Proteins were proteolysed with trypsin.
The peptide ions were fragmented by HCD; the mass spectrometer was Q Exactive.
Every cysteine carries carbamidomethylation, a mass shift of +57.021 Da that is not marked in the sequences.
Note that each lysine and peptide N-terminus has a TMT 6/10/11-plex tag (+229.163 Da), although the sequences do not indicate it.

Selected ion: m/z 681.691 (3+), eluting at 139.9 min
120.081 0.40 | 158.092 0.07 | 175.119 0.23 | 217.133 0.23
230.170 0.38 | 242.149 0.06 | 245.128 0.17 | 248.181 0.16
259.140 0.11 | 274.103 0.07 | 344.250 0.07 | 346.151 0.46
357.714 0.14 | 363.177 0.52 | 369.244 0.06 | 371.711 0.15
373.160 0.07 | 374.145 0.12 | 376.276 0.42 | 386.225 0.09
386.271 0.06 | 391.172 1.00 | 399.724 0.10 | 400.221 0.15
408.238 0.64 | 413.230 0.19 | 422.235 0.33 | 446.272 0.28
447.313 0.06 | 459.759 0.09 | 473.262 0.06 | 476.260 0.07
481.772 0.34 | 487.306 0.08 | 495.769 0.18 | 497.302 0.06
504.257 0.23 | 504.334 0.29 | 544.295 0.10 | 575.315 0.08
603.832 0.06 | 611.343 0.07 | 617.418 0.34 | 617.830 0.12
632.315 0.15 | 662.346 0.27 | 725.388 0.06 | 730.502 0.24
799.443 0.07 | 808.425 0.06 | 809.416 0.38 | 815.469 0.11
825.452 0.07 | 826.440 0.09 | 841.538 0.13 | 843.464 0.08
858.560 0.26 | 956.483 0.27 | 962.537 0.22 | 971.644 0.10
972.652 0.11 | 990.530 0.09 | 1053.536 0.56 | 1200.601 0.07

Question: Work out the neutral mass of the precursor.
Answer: The value is 2042.051 Da, the product of (m/z − 1.00728) and 3.

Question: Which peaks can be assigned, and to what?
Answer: 175.119: y1 | 446.272: y4 | 575.315: y5 | 662.346: y6 | 809.416: y7 | 956.483: y8 | 1053.536: y9 | 1200.601: y10 | 386.271: b1 | 371.711: b4^2 | 843.464: b5 | 422.235: b5^2 | 990.530: b6 | 495.769: b6^2 | 544.295: b7^2 | 617.830: b8^2 | 158.092: y1-17 | 259.140: y2-17 | 497.302: b2-17 | 611.343: b3-17 | 725.388: b4-17 | 825.452: b5-18 | 826.440: b5-17 | 413.230: b5-18^2 | 815.469: a5 | 962.537: a6 | 274.103: int. SEG | 120.081: immonium F | 230.170: intact tag

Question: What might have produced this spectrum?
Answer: RQNNTFPFFSEGITR
P(correct): 99%
Other contenders: none

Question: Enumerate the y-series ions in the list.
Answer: y1, y4, y5, y6, y7, y8, y9 and y10.

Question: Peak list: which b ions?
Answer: b1, b4, b5, b6, b7 and b8.